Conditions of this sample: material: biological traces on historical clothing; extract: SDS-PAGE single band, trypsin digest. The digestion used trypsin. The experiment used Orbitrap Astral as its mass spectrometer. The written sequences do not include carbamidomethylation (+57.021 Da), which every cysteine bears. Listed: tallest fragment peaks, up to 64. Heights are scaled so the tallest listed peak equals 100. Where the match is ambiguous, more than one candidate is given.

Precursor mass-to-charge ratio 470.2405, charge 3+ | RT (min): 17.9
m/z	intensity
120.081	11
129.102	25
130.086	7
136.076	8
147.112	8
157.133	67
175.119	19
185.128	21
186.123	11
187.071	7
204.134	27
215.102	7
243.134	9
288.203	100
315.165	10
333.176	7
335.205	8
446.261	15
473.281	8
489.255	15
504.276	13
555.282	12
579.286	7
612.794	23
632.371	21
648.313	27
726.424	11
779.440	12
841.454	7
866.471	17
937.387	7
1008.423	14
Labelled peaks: y1 +R (175.119), y2 +L (288.203), y4 +TD (504.276), y5 +K (632.371), y6 +F (779.440), y7 +S (866.471), y9++ +DQ (555.282), y10++ +D (612.794), y11++ +A (648.313), b2 +IA (185.128), y8-NH3++ (489.255), a2 (157.133), internal-AD (187.071), Imm-F (120.081)
Hits: {"IADDQSFKTDLR": "99%"}
Chemical formula: C60H97N17O22 | Matched intensity: 65% | Backbone bonds with an ion: 9 of 11 | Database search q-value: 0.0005 | Observed mass: 1407.700 Da | Order not fixed by the main ion series: D4-Q5, T9-D10